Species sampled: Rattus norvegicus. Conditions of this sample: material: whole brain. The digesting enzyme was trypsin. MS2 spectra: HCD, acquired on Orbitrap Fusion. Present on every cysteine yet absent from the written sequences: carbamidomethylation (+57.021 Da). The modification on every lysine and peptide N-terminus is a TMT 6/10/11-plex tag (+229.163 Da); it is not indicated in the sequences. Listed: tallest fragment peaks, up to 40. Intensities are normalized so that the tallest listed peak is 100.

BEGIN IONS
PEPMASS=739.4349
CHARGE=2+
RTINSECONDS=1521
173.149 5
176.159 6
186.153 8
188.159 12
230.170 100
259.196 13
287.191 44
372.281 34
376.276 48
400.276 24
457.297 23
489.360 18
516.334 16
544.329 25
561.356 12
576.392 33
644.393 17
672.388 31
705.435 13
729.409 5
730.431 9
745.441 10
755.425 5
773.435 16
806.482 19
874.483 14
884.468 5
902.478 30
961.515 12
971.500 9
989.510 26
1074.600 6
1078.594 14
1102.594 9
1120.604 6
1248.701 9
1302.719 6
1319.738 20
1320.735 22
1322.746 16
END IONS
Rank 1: GLGSQTESLK
Certainty: near certain, 99%
Other possibilities: none
Elemental formula: C58[13C]8H114N14[15N]2O21
Monoisotopic mass: 1476.8554 Da
Precursor mass error: -0.1 ppm
Matched intensity: 83%
Cleavages seen: 9 of 9
From protein: Disco-interacting protein 2 homolog C (Dip2c, D3ZZB0)
Organism: Rattus norvegicus
Peak assignments:
| m/z | ion |
|---|---|
| 376.276 | y1 |
| 489.360 | y2 |
| 576.392 | y3 |
| 705.435 | y4 |
| 806.482 | y5 |
| 1078.594 | y8 |
| 287.191 | b1 |
| 400.276 | b2 |
| 457.297 | b3 |
| 544.329 | b4 |
| 672.388 | b5 |
| 773.435 | b6 |
| 902.478 | b7 |
| 989.510 | b8 |
| 1102.594 | b9 |
| 755.425 | b6-H2O |
| 884.468 | b7-H2O |
| 971.500 | b8-H2O |
| 259.196 | a1 |
| 372.281 | a2 |
| 516.334 | a4 |
| 644.393 | a5 |
| 745.441 | a6 |
| 874.483 | a7 |
| 961.515 | a8 |
| 1074.600 | a9 |
| 730.431 | prec-H2O^2 |
| 230.170 | tag ion |